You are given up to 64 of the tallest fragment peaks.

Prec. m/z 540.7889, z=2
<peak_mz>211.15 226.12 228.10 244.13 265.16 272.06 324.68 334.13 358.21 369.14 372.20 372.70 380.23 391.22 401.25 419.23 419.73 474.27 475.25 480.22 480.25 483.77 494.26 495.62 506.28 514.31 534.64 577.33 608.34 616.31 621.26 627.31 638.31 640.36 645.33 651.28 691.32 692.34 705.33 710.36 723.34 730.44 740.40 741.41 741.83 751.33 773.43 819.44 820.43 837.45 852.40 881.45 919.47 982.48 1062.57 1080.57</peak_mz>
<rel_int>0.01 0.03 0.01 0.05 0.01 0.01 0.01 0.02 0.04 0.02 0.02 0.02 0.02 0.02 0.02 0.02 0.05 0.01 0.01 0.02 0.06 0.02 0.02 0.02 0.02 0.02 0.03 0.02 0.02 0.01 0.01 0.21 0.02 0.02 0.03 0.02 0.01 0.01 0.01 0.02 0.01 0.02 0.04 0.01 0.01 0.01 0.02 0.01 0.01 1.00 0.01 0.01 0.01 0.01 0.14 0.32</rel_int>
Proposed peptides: no confident match
Measured neutral mass: 1079.563 Da

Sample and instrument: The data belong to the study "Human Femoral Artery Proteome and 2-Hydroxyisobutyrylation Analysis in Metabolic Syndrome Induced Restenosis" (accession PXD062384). In terms of species, the sample is from Homo sapiens. Cleaved with trypsin. Mass spectrometer: timsTOF Pro. Where isotope peaks gave a fragment's charge, it was converted to its singly charged m/z.